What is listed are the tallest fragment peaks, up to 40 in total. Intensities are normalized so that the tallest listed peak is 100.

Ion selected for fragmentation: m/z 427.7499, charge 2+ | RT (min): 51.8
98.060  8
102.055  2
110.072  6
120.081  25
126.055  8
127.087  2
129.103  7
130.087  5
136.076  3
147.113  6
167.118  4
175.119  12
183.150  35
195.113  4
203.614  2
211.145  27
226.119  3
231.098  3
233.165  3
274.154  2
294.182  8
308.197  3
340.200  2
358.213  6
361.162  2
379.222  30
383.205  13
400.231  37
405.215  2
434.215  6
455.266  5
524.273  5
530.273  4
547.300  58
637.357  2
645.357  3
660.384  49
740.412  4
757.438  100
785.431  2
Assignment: PPLFPQR (prob. 99%)
Formula: C41H63N11O9
Mass error: +4.9 ppm
Matched intensity: 83%
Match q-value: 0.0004
Source protein: Eukaryotic translation initiation factor 4E transporter isoform X1 (eif4enif1, A0AC58JRD3)
Protein positions: 552-558
Protein's organism: Danio rerio
Precursor neutral mass: 853.485 Da
Termini: one end was not made by the enzyme
Matched peaks:
98.060  8 ?
102.055  2 ?
110.072  6 ?
120.081  25 immonium F
126.055  8 ?
127.087  2 ?
129.103  7 ?
130.087  5 ?
136.076  3 ?
147.113  6 ?
167.118  4 a2
175.119  12 y1
183.150  35 int PL-CO
195.113  4 b2
203.614  2 ?
211.145  27 int PL
226.119  3 int PQ
231.098  3 ?
233.165  3 ?
274.154  2 y4^2
294.182  8 ?
308.197  3 b3
340.200  2 ?
358.213  6 int PLF
361.162  2 ?
379.222  30 y6^2
383.205  13 y3-NH3
400.231  37 y3
405.215  2 ?
434.215  6 ?
455.266  5 b4
524.273  5 ?
530.273  4 y4-NH3
547.300  58 y4
637.357  2 ?
645.357  3 ?
660.384  49 y5
740.412  4 y6-NH3
757.438  100 y6
785.431  2 ?

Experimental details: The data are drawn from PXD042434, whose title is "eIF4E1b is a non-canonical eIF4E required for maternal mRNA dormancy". Sample origin: Danio rerio. Protein digestion was performed with trypsin. The spectra were recorded with HCD fragmentation.